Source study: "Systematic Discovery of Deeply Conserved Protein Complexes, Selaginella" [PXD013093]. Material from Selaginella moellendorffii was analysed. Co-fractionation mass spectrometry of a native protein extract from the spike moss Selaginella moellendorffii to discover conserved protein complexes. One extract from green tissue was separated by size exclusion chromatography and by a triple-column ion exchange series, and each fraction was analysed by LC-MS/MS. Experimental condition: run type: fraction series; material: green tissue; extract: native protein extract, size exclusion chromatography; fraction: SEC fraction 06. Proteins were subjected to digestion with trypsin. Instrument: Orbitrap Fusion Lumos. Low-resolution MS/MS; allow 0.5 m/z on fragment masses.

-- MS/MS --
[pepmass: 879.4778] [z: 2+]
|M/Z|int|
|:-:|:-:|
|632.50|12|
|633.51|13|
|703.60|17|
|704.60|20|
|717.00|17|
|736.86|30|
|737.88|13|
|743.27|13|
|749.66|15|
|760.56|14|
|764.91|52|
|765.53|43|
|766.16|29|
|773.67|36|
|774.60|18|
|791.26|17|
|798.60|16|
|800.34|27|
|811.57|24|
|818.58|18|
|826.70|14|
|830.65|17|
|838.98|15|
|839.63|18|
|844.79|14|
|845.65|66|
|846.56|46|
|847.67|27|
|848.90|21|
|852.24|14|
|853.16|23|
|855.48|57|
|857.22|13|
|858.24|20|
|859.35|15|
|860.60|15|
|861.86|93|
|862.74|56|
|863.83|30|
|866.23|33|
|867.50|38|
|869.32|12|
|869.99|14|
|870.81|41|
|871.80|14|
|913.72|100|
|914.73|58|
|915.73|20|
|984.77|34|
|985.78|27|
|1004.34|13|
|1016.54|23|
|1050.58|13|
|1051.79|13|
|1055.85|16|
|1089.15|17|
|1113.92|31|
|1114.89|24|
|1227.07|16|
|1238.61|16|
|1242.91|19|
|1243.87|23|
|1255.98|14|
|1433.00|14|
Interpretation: VLLW[Trp->Kynurenin]EEAPIAEITNR
Reliability: very likely
Monoisotopic mass: 1756.9360 Da | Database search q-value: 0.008 | Residues the ladder does not order: V1-L2, P8-I9, I12-R15
Assigned peaks:
y5	632.50
y6	703.60
y8	913.72
y9	984.77
y10	1113.92
y11	1242.91
y12	1433.00
y12^2	717.00
y13^2	773.67
b7	845.65
b9	1055.85
b11	1255.98
y7-H2O	798.60
p-H2O^2	870.81
b7 iso1	846.56
y8 iso1	914.73
y9 iso1	985.78
y10 iso1	1114.89